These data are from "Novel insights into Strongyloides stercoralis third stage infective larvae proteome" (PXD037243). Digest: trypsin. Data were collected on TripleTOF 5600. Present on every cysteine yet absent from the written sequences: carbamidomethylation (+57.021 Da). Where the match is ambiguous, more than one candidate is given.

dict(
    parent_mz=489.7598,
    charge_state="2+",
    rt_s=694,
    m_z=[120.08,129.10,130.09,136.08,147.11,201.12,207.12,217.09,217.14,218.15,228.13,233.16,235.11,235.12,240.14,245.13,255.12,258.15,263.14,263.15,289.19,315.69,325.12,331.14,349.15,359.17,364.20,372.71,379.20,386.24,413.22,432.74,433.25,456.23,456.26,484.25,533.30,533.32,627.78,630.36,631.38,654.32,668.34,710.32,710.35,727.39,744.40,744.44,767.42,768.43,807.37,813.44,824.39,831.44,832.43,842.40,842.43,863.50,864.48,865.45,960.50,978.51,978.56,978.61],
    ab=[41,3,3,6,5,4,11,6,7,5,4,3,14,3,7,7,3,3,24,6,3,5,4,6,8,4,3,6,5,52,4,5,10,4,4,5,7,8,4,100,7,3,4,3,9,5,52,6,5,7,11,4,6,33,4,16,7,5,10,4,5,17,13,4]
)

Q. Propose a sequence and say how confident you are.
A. FSNPFPAAK
Confidence: 99%

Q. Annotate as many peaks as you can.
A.
  120.08 Imm-F
  129.10 y1-H2O+
  130.09 y1-NH3+
  147.11 y1+
  201.12 y2-NH3+
  207.12 a2+
  217.09 b2-H2O+
  217.14 PF-CO internal
  218.15 y2+
  235.11 b2+
  240.14 PAA internal
  245.13 PF internal
  289.19 y3+
  315.69 y6++
  331.14 b3-H2O+
  349.15 b3+
  359.17 NPF internal
  364.20 y7-NH3++
  372.71 y7++
  386.24 y4+
  413.22 PFPA internal
  533.30 y5+
  630.36 y6+
  727.39 y7-NH3+
  744.40 y7+
  813.44 y8-H2O+
  831.44 y8+
  978.51 parent+

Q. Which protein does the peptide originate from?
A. Propionyl-CoA carboxylase beta chain, mitochondrial (A0A0K0EF78), residues 490 to 498 (shared; other genes: 1).

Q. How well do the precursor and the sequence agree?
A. The error is +8.1 ppm relative to the theoretical m/z of 489.7558.

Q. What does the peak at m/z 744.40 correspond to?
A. m/z: 744.40 | Ion: y7+ | Description: the last 7 residues (NPFPAAK), charge 1+

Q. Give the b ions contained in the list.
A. b2 and b3.